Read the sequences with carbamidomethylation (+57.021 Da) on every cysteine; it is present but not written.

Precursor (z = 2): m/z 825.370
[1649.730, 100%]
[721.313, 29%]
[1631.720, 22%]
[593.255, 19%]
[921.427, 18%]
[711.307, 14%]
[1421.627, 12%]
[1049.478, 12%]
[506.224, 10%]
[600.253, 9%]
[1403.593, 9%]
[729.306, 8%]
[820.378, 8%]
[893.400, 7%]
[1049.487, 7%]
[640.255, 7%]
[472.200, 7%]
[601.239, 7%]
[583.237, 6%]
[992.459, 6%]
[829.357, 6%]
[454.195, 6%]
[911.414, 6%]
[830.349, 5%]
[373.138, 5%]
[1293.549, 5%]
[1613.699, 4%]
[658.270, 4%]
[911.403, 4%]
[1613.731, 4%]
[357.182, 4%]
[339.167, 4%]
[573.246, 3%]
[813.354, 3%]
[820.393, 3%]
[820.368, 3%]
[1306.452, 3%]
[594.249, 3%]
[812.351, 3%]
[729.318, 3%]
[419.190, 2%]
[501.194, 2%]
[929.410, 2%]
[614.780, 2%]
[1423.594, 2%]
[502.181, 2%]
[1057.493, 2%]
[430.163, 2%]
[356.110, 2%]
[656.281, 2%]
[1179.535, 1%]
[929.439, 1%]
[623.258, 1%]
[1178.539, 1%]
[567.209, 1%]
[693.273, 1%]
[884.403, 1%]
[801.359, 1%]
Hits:
- EVQDEGATVQSSEDR: 0.99
Modified residues: none
Chemical formula: C64H104N20O31
Calculated monoisotopic mass: 1648.7176 Da
Share of listed intensity explained: 74%
Bonds covered: 11 of 14
Order not shown by the fragments: E1-V2, E13-R15
Fragment assignments:
b3-H2O	339.167
b3	357.182
int(QDE)	373.138
y3	419.190
b4-H2O	454.195
b4	472.200
y4	506.224
b5-H2O	583.237
y5	593.255
b5	601.239
b6-H2O	640.255
b6	658.270
y13++	711.307
y6	721.313
b7	729.306
b8-H2O	812.351
y7	820.378
b8	830.349
b9-H2O	911.414
y8	921.427
b9	929.410
y9	992.459
y10	1049.487
b10	1057.493
y11	1178.539
y11 iso1	1179.535
y12	1293.549
y13-H2O	1403.593
y13	1421.627
p	1649.730

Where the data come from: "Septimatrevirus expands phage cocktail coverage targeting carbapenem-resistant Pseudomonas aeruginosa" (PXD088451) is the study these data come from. The peptides result from digestion with trypsin. Which instrument? timsTOF HT.